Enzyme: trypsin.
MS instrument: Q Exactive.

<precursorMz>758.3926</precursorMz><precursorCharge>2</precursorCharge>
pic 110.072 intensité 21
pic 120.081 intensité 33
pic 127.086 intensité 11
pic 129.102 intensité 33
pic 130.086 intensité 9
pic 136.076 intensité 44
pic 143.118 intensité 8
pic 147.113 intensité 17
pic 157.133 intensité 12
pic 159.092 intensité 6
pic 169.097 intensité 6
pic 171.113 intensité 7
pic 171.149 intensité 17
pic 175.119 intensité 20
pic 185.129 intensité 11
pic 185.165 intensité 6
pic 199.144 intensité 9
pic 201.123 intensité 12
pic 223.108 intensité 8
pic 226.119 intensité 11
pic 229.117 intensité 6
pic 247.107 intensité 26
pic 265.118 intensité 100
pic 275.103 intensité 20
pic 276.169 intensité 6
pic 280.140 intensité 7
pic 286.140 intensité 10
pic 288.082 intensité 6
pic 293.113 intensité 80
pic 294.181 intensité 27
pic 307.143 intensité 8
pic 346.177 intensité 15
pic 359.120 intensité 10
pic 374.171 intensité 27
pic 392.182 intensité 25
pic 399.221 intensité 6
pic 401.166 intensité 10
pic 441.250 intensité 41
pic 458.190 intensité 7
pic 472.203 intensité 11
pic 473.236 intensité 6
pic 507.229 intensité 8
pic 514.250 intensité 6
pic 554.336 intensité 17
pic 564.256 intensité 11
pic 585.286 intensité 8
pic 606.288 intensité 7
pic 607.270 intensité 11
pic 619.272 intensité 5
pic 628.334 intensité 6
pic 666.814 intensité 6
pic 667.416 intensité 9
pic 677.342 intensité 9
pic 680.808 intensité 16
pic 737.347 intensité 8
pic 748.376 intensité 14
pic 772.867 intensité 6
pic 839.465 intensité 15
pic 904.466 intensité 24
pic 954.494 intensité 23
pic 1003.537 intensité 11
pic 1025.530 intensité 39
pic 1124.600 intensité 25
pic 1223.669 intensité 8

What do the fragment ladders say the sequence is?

A precursor at m/z 758.3926 with charge 2+ means a neutral mass of 1514.771 Da.

y ladder, read from the C-terminal end, beginning with water plus a proton (19.018):
y1 147.113: +128.095 = K
y2 294.181: +147.068 = F
y3 441.250: +147.069 = F
y4 554.336: +113.086 = L/I
y5 667.416: +113.080 = L/I
y7 839.465: +172.049 = a gap that may be D + G (this step gives no order)
y8 954.494: +115.029 = D
y9 1025.530: +71.036 = A
y10 1124.600: +99.070 = V
y11 1223.669: +99.069 = V
Step from the final y ion to the whole peptide (MH+): 292.11 = a gap that may be E + Y (this step gives no order)

The b ladder begins at 1.007 (a proton) and is read from the N-terminus:
b2 293.113: +292.106 = a gap that may be E + Y (this step gives no order)
b3 392.182: +99.069 = V

Sequence with mass gaps: [gap 292.106]VVAD[gap 172.049]LLFFK. L = Leu or Ile.

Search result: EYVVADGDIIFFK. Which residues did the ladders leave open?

The gap of 292.106 is EY, calculated 292.106.
The gap of 172.049 is GD, calculated 172.048.
Whole peptide: calculated 1514.766 Da, measured 1514.771.

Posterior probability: 99%
Annotation: 265.12 a2 | 293.11 b2 | 136.08 imm(Y) | 441.25 y3 | 1025.53 y9 | 120.08 imm(F) | 129.10 y1-H2O | 374.17 b3-H2O | 294.18 y2 | 392.18 b3 | 1124.60 y10 | 954.49 y8 | 275.10 b2-H2O | 147.11 y1 | 171.15 int. VV-CO | 554.34 y4 | 839.47 y7 | 201.12 int. DI-CO | 359.12 int. ADGD | 401.17 int. DGDI | 286.14 int. VAD | 199.14 int. VV | 667.42 y5 | 130.09 y1-NH3 | 143.12 int. VA-CO | 1223.67 y11 | 171.11 int. VA | 229.12 int. DI | 473.24 b4-H2O | 276.17 y2-H2O | 288.08 int. DGD | 399.22 int. GDII